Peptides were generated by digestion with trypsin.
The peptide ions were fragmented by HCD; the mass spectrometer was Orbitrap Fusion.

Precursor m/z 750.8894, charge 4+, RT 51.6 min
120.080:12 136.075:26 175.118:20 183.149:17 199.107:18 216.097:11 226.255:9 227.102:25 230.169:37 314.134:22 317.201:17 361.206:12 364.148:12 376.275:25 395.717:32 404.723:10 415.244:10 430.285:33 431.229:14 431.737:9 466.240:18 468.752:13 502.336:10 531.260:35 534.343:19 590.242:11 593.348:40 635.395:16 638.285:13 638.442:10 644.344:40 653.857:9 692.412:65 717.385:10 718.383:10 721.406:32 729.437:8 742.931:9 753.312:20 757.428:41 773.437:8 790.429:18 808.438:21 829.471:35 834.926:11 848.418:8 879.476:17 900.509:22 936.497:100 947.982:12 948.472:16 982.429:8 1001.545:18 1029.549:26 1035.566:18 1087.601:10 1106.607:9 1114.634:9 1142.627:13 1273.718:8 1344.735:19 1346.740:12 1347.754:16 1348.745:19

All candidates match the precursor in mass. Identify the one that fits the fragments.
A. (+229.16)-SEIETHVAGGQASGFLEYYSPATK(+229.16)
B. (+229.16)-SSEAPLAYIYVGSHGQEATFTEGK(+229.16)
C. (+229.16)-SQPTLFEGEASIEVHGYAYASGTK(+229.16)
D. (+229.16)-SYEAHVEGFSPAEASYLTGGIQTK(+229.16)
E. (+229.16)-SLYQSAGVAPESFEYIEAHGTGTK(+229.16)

Chosen: E ((+229.16)-SLYQSAGVAPESFEYIEAHGTGTK(+229.16)).

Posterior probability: 0.99
Fragment assignments: 120.080 = immonium F, 136.075 = immonium Y, 199.107 = internal PE-CO, 216.097 = internal QS, 227.102 = internal PE, 230.169 = cleaved tag, 314.134 = internal PES, 317.201 = b_1, 364.148 = internal ESF, 376.275 = y_1, 415.244 = y_6++, 430.285 = b_2, 534.343 = y_3, 590.242 = internal PESFE, 593.348 = b_3, 635.395 = y_4, 644.344 = y_10-H2O++, 692.412 = y_5, 721.406 = b_4, 753.312 = internal PESFEY, 790.429 = b_5-H2O, 808.438 = b_5, 829.471 = y_6, 834.926 = y_13++, 879.476 = b_6, 900.509 = y_7, 936.497 = b_7, 1029.549 = y_8, 1035.566 = b_8, 1106.607 = b_9, 1142.627 = y_9